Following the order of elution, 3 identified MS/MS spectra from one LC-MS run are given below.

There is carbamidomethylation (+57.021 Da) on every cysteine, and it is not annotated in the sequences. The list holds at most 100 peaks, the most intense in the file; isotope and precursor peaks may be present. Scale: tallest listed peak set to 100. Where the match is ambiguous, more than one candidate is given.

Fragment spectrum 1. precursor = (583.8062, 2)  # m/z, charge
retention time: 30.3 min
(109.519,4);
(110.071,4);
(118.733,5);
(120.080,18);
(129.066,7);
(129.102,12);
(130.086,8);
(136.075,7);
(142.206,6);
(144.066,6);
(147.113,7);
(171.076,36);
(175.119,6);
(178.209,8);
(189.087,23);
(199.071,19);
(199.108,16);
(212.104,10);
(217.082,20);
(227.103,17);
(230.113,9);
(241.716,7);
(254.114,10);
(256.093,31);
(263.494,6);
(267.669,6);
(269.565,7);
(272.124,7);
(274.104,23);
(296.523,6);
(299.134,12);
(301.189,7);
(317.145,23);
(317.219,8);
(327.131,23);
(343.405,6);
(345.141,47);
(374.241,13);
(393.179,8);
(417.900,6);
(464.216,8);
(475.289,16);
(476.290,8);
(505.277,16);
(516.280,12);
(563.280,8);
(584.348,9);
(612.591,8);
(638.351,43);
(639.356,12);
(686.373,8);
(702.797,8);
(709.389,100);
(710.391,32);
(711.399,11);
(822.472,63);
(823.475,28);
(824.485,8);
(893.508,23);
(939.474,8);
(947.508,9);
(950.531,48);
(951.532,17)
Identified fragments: 147.113 [y1 +K] | 317.219 [y3 +AV] | 374.241 [y4 +G] | 475.289 [y5 +T] | 638.351 [y6 +Y] | 709.389 [y7 +A] | 822.472 [y8 +I] | 893.508 [y9 +A] | 950.531 [y10 +G] | 217.082 [b2 +N(+0.98)T] | 274.104 [b3 +G] | 345.141 [b4 +A] | 129.102 [y1-18] | 130.086 [y1-17] | 199.071 [b2-18] | 256.093 [b3-18] | 327.131 [b4-18] | 189.087 [a2] | 317.145 [a4] | 129.066 [int GA] | 212.104 [int TGA-18] | 230.113 [int TGA] | 393.179 [int AYTG] | 136.075 [immonium Y] | 476.290 [y5+i] | 639.356 [y6+i] | 710.391 [y7+i] | 711.399 [y7+2i] | 823.475 [y8+i] | 824.485 [y8+2i] | 951.532 [y10+i]
Peptide call: N(+0.98)TGAIAYTGAVK - 98%
Modified residues: deamidation on N1 | Molecular formula: C51H83N13O18 | Monoisotopic mass: 1165.5979 Da | Precursor error: -0.0 ppm | Explained intensity: 70% | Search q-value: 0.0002 | Protein match: Uncharacterized protein (Fjoh_0601, A5FMD1) | Protein's organism: Flavobacterium johnsoniae

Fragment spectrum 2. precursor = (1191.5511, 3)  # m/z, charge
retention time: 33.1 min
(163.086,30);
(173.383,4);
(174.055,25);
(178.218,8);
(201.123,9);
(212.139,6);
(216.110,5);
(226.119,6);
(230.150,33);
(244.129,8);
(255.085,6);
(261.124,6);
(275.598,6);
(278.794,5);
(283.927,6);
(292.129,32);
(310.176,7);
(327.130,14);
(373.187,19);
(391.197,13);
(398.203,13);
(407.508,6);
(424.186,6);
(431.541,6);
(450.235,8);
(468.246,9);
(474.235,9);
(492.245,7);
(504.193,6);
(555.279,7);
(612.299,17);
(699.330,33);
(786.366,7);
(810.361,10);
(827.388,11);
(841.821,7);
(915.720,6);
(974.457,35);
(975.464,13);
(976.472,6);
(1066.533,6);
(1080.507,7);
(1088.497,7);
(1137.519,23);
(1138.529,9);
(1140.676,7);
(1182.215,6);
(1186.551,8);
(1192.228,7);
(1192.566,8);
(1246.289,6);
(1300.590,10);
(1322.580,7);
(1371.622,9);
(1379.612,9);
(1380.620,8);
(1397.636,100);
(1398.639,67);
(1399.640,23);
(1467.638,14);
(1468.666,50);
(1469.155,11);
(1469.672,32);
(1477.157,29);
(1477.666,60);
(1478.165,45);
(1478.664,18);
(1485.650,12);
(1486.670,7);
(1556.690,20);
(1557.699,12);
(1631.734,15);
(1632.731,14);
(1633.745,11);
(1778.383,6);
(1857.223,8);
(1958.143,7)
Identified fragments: 310.176 [y2 +YK] | 468.246 [y4 +GT] | 555.279 [y5 +S] | 612.299 [y6 +G] | 699.330 [y7 +S] | 827.388 [y8 +Q] | 974.457 [y9 +F] | 1137.519 [y10 +Y] | 1300.590 [y11 +Y] | 1397.636 [y12 +P] | 1468.666 [y13 +A] | 1631.734 [y14 +Y] | 1477.157 [y26^2] | 292.129 [b2 +W(+3.99)T] | 391.197 [b3 +V] | 492.245 [b4 +T] | 450.235 [y4-18] | 810.361 [y8-17] | 373.187 [b3-18] | 474.235 [b4-18] | 163.086 [a1] | 201.123 [int TV] | 212.139 [int TK-18] | 230.150 [int TK] | 244.129 [int DK] | 261.124 [int PY] | 327.130 [int PDN] | 424.186 [int PYY] | 975.464 [y9+i] | 976.472 [y9+2i] | 1138.529 [y10+i] | 1398.639 [y12+i] | 1399.640 [y12+2i] | 1469.672 [y13+i] | 1477.666 [y26^2+i] | 1478.165 [y26^2+2i] | 1478.664 [y26^2+3i] | 1632.731 [y14+i] | 1633.745 [y14+2i]
Peptide call: W(+3.99)TVTKPDNVSSQYSTDKYAPYYFQSGSGTYK - 90%
Modified residues: oxidation to kynurenine on W1 | Molecular formula: C162H230N38O54 | Monoisotopic mass: 3571.6420 Da | Precursor error: -2.9 ppm | Explained intensity: 73% | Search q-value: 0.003 | Protein match: Two component regulator three Y domain protein (Fjoh_0602, A5FMD2) | Protein's organism: Flavobacterium johnsoniae

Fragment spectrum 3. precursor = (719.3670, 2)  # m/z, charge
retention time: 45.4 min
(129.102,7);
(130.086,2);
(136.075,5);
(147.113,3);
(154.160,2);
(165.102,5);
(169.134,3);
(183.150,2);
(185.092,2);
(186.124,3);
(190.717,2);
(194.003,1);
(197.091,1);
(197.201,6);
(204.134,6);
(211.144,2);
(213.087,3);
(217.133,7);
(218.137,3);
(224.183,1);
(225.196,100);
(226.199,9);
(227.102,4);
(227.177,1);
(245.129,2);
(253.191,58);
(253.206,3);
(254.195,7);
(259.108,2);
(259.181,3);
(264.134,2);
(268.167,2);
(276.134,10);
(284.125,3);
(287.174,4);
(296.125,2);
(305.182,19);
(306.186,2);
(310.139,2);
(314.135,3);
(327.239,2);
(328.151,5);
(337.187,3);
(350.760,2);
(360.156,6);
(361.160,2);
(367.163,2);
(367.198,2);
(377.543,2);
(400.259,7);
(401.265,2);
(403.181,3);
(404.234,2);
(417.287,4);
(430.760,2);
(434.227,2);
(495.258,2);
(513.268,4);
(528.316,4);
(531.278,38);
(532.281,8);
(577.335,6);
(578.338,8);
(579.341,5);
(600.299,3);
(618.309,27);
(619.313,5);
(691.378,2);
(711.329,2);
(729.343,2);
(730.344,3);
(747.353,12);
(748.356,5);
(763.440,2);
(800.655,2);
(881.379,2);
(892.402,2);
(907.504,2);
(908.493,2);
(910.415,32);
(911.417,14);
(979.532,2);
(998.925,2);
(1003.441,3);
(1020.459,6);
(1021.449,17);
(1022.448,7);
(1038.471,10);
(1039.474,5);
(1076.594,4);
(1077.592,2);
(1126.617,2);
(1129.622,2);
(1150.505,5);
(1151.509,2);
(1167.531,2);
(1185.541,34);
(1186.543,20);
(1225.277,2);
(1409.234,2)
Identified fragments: 147.113 [y1 +K] | 204.134 [y2 +G] | 305.182 [y3 +T] | 434.227 [y4 +E] | 531.278 [y5 +P] | 618.309 [y6 +S] | 747.353 [y7 +E] | 910.415 [y8 +Y] | 1038.471 [y9 +Q] | 1185.541 [y10 +F] | 253.191 [b2 +(+26.02)-LL] | 400.259 [b3 +F] | 528.316 [b4 +Q] | 691.378 [b5 +Y] | 129.102 [y1-18] | 130.086 [y1-17] | 186.124 [y2-18] | 287.174 [y3-18] | 513.268 [y5-18] | 600.299 [y6-18] | 729.343 [y7-18] | 892.402 [y8-18] | 1020.459 [y9-18] | 1021.449 [y9-17] | 1167.531 [y10-18] | 225.196 [a2] | 185.092 [int SP] | 227.102 [int PE] | 276.134 [int FQ] | 296.125 [int ESP-18] | 310.139 [int PET-18] | 314.135 [int ESP] | 328.151 [int PET] | 136.075 [immonium Y] | 226.199 [a2+i] | 254.195 [b2+i] | 306.186 [y3+i] | 401.265 [b3+i] | 532.281 [y5+i] | 619.313 [y6+i] | 748.356 [y7+i] | 911.417 [y8+i] | 1022.448 [y9-17+i] | 1039.474 [y9+i] | 1186.543 [y10+i]
Peptide call: (+26.02)-LLFQYESPETGK - 85%
Modified residues: an acetaldehyde adduct on the N-terminus | Monoisotopic mass: 1436.7187 Da | Precursor error: +0.5 ppm | Explained intensity: 77% | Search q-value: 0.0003 | Protein match: Uncharacterized protein (Fjoh_2853, A5FFZ4) | Protein's organism: Flavobacterium johnsoniae

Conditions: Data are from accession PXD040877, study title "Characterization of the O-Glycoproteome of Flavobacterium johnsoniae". Source species: Flavobacterium johnsoniae UW101. Experimental condition: strain: UW101; extract: SDS-PAGE gel bands, trypsin digest. The proteins underwent trypsin digestion. Instrument used: Orbitrap Fusion Lumos.